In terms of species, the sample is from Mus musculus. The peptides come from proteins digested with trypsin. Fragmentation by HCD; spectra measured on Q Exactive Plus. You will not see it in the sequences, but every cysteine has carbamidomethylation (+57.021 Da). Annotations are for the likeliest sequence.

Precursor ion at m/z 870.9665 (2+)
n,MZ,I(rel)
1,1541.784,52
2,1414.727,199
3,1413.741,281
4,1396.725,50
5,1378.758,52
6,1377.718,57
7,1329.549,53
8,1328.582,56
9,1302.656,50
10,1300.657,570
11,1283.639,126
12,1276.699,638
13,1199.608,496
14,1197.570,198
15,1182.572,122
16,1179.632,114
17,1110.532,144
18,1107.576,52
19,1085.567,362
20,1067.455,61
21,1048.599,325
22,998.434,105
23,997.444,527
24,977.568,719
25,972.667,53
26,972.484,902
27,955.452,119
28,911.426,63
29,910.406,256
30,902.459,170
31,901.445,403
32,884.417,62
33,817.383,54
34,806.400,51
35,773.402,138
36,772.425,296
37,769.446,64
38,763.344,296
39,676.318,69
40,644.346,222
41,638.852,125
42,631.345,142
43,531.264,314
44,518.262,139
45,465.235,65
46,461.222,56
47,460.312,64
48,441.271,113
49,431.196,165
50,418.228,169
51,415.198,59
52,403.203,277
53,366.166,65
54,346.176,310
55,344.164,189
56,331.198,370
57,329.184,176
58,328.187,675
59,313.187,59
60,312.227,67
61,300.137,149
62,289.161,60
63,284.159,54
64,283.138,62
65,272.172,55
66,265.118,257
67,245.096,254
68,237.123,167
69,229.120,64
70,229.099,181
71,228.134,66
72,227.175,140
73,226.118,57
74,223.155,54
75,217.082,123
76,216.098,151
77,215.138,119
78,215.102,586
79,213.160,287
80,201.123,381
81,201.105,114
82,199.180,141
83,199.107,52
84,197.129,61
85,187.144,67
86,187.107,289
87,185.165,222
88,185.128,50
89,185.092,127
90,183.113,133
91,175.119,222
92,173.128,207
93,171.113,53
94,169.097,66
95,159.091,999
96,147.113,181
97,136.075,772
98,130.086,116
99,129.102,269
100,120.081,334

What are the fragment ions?
- 972.484: y(8)
- 328.187: b(3)
- 215.102: b(2)
- 1300.657: y(11)
- 1199.608: y(10)
- 901.445: y(7)
- 1085.567: y(9)
- 531.264: y(4)
- 187.107: a(2)
- 1413.741: y(12)
- 403.203: y(3)
- 175.119: y(1)
- 644.346: y(5)
- 329.184: int LTN
- 1283.639: y(11)-NH3
- 955.452: y(8)-NH3
- 441.271: b(4)
- 769.446: b(7)
- 884.417: y(7)-NH3
- 289.161: y(2)
- 1396.725: y(12)-NH3

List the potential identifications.
DVILTNLAEQLQNNR, probability 99%

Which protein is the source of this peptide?
HECT domain E3 ubiquitin protein ligase 4 (Hectd4, E9Q2E4), residues 812 to 826.

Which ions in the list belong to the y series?
y1, y2, y3, y4, y5, y7, y8, y9, y10, y11 and y12.

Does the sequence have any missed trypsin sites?
There are none.

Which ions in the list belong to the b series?
b2, b3, b4 and b7.